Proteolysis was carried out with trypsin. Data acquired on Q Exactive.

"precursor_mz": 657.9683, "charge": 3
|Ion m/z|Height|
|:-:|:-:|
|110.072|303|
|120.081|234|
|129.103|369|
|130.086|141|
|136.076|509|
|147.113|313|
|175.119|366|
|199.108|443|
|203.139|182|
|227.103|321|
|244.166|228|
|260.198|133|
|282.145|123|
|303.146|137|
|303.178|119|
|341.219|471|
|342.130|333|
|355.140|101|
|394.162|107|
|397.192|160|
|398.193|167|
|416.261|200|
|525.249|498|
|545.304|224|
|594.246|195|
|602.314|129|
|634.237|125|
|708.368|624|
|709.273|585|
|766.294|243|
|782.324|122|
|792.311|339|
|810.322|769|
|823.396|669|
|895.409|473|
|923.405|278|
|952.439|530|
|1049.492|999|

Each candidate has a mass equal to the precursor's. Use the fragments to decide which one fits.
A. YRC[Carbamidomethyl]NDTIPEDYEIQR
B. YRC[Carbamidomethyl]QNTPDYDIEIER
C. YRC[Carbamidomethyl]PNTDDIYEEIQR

Final answer: A, YRC[Carbamidomethyl]NDTIPEDYEIQR. Matching the b and y ions to the spectrum gives 14 for A, 1 for B and 4 for C.

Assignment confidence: 99%
Fragment annotation: imm Y at 136.076; y1 at 175.119; int PE-28 at 199.108; int PE at 227.103; b2-17 at 303.146; y2 at 303.178; int PED at 342.130; b5(2+) at 355.140; y3 at 416.261; y8(2+) at 525.249; y4 at 545.304; b4 at 594.246; int PEDYE at 634.237; y5 at 708.368; b5 at 709.273; a6 at 782.324; b6-18 at 792.311; b6 at 810.322; y6 at 823.396; a7 at 895.409; b7 at 923.405; y7 at 952.439; y8 at 1049.492